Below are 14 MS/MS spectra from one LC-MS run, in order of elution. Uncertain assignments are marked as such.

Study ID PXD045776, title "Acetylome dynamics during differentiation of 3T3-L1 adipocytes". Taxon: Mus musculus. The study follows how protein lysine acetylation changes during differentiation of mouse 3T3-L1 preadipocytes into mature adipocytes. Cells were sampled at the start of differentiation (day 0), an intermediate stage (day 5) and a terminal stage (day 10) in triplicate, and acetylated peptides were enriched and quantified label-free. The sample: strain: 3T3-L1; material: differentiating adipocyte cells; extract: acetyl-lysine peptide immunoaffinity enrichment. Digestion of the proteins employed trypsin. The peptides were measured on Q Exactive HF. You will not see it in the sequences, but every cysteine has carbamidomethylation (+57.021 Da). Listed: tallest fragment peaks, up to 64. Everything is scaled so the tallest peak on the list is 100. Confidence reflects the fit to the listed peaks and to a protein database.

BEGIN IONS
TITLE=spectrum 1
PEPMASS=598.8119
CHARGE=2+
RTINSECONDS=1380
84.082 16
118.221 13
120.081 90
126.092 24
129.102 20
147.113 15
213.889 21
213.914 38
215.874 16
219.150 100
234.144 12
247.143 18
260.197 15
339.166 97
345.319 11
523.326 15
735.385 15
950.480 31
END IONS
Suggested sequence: FVTNTTK[Acetyl]ESK (85%)
Matched peaks: Imm-K-NH3 (84.082); Imm-F (120.081); Imm-K(ac)-NH3 (126.092); y1-H2O+ (129.102); y1+ (147.113); a2+ (219.150); y2+ (234.144); b2+ (247.143); y6+ (735.385); y8+ (950.480)

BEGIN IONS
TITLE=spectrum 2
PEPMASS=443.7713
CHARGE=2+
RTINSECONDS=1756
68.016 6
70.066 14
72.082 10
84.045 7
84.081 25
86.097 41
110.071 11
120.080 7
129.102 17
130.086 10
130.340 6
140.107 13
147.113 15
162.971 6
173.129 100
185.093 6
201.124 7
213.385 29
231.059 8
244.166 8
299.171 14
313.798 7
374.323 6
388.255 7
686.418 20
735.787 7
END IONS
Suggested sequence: none found

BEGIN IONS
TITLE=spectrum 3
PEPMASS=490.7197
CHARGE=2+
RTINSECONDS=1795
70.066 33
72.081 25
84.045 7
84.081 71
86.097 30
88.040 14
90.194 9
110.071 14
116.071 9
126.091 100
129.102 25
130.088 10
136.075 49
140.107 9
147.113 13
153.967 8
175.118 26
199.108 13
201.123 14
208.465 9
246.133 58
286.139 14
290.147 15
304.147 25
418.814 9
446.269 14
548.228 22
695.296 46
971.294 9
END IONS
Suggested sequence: DK[Acetyl]FEEDR (75%)
Matched peaks: Imm-E-H2O (84.045); a1+ (88.040); Imm-K(ac)-NH3 (126.091); y1+ (175.118); b2+ (286.139); y2+ (290.147); y4+ (548.228); y5+ (695.296)

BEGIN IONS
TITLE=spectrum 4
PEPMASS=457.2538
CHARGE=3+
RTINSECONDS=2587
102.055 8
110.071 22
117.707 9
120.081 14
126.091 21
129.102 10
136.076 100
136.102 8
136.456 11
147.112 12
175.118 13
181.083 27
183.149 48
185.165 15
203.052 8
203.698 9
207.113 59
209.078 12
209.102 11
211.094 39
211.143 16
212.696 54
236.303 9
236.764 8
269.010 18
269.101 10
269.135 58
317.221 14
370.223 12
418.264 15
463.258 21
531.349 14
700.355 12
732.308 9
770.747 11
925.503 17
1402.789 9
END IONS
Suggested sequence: AYPLADAHLTK[Acetyl]K (90%)
Matched peaks: Imm-H (110.071); Imm-K(ac)-NH3 (126.091); y1-H2O+ (129.102); Imm-Y (136.076); y1+ (147.112); a2+ (207.113); y2+ (317.221); y6++ (370.223); y3+ (418.264); y8++ (463.258); y4+ (531.349); y8+ (925.503)

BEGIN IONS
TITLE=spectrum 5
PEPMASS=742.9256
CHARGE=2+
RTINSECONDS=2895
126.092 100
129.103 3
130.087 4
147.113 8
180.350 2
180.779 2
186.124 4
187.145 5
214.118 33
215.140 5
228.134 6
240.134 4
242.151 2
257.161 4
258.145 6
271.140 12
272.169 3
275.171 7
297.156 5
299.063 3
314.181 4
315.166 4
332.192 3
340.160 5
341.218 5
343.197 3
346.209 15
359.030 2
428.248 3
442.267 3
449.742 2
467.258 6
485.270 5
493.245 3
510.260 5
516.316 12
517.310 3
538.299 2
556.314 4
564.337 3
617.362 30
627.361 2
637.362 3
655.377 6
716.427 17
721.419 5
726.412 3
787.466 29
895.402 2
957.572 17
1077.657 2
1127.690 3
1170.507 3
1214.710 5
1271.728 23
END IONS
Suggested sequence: no peptide assigned

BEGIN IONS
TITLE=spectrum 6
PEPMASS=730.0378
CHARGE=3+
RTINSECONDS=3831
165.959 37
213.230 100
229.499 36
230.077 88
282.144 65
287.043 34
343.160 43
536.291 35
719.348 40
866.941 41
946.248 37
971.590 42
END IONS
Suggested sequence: DNLLTSSSTQHTVFSAK[Acetyl]GPR (60%)
Matched peaks: b2+ (230.077); b3+ (343.160); y16++ (866.941)

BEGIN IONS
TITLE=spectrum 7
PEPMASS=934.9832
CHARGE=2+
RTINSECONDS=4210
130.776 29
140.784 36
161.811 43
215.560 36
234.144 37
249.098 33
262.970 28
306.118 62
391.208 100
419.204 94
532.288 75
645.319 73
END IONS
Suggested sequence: [Gln->pyro-Glu]-QHGIILK[Acetyl]M[Oxidation]VYPQADSK (90%)
Matched peaks: y2+ (234.144); b2+ (249.098); b3+ (306.118); a4+ (391.208); b4+ (419.204); b5+ (532.288); y6+ (645.319)

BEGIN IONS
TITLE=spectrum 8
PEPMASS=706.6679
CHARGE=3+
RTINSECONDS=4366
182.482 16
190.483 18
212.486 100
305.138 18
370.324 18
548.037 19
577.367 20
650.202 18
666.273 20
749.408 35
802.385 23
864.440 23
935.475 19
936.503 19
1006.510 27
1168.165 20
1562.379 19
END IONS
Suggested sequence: LNM[Oxidation]EAINYM[Oxidation]AADGDFK[Acetyl]IK (85%)
Matched peaks: y4+ (577.367); y6+ (749.408); y7+ (864.440); y8+ (935.475); y9+ (1006.510)

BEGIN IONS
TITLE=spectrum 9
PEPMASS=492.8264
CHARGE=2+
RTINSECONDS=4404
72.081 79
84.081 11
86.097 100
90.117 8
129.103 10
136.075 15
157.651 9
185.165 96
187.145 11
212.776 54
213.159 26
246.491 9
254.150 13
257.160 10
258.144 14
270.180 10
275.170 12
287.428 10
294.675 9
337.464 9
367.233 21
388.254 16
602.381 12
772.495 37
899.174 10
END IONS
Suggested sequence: VLGLTLLQK (90%)
Matched peaks: Imm-V (72.081); Imm-K-NH3 (84.081); Imm-L/I (86.097); y1-H2O+ (129.103); a2+ (185.165); b2+ (213.159); y2-H2O+ (257.160); y2-NH3+ (258.144); b3+ (270.180); y2+ (275.170); y3+ (388.254); y5+ (602.381); y7+ (772.495)

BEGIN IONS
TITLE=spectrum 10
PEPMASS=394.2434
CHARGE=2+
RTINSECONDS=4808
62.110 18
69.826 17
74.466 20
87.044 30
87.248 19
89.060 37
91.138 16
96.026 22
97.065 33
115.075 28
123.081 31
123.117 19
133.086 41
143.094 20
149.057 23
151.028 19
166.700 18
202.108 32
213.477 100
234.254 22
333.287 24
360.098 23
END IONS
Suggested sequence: no peptide assigned

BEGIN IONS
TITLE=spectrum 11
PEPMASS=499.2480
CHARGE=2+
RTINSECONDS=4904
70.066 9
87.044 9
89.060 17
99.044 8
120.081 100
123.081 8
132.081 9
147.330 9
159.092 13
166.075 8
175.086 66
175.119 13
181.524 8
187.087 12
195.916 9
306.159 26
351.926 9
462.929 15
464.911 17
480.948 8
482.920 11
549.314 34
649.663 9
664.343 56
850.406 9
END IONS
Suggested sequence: none found

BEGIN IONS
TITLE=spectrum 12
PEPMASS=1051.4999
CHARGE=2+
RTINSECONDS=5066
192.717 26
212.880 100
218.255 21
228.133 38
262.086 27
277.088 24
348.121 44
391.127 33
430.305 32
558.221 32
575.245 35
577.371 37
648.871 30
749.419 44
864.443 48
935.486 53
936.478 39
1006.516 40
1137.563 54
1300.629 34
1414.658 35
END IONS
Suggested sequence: LNM[Oxidation]EAINYMAADGDFK[Acetyl]IK (95%)
Matched peaks: b2+ (228.133); internal NM[Oxidation] (262.086); internal M[Oxidation]EA (348.121); internal NM[Oxidation]E (391.127); y3+ (430.305); b5-NH3+ (558.221); b5+ (575.245); y4+ (577.371); y6+ (749.419); y7+ (864.443); y8+ (935.486); y9+ (1006.516); y10+ (1137.563); y11+ (1300.629); y12+ (1414.658)

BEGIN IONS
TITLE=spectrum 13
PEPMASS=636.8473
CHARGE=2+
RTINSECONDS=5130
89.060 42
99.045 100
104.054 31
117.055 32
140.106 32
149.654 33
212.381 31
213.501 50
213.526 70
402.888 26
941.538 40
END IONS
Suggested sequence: ISMPEIDLNLK (60%)
Matched peaks: Imm-M (104.054); y8+ (941.538)

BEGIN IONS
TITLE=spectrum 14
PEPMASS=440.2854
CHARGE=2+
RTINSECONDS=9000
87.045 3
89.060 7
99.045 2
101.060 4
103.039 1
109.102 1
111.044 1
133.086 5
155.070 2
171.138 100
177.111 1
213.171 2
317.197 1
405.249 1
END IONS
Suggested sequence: unidentified